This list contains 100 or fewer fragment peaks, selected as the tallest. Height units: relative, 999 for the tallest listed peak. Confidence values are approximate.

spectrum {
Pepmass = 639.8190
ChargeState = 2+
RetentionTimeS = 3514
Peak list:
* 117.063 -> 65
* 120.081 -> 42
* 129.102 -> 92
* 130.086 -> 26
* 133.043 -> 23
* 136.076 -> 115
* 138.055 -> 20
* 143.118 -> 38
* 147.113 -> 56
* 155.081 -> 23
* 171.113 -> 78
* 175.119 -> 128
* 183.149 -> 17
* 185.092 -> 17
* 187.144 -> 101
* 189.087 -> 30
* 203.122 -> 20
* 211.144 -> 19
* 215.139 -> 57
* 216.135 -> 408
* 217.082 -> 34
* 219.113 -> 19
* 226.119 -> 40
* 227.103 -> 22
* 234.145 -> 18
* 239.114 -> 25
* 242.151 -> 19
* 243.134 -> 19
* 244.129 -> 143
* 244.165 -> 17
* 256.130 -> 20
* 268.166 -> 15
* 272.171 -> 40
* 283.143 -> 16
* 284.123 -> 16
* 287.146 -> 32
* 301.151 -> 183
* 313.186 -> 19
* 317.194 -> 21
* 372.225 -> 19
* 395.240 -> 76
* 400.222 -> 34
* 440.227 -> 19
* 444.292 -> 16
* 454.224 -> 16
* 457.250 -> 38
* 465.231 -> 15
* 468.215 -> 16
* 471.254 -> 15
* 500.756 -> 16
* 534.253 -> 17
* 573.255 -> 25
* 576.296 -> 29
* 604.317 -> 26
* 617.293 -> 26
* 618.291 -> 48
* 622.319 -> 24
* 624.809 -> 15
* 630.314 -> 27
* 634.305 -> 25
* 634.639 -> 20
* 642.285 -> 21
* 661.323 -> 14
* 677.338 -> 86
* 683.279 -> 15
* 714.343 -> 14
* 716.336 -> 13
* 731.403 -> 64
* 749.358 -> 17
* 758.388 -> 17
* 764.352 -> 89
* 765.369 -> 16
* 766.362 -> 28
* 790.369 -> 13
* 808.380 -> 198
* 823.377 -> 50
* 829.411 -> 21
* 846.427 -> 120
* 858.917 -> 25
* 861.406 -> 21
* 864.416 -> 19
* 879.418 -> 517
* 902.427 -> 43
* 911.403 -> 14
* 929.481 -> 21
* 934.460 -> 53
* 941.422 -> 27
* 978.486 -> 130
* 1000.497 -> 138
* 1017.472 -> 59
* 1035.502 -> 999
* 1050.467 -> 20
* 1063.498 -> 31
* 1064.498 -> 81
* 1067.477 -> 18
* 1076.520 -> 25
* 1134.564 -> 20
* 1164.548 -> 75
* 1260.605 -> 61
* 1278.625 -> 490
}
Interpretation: [+57.0215]-SVGVAMTC[+57.0215]VAAR
Estimated probability: 0.60
Annotation: [(133.043, "imm C(cam)"), (143.118, "int VA-CO"), (171.113, "int VA"), (175.119, "y1"), (216.135, "a2"), (226.119, "b2-H2O"), (242.151, "int VAA"), (244.129, "b2"), (283.143, "b3-H2O"), (301.151, "b3"), (317.194, "y3"), (372.225, "a4"), (400.222, "b4"), (471.254, "b5"), (576.296, "y5"), (677.338, "y6"), (790.369, "y7-H2O"), (808.380, "y7"), (861.406, "y8-H2O"), (879.418, "y8"), (978.486, "y9"), (1035.502, "y10"), (1134.564, "y11"), (1278.625, "parent")]

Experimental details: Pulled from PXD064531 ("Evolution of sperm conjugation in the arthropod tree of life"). Experimental condition: organism: Cuerna striata; material: spermatostyles (pooled from several males); extract: SDS-PAGE gel slice, in-gel tryptic digest; fraction: gel slice 2. Protease used: trypsin. Acquired on Orbitrap Fusion Lumos.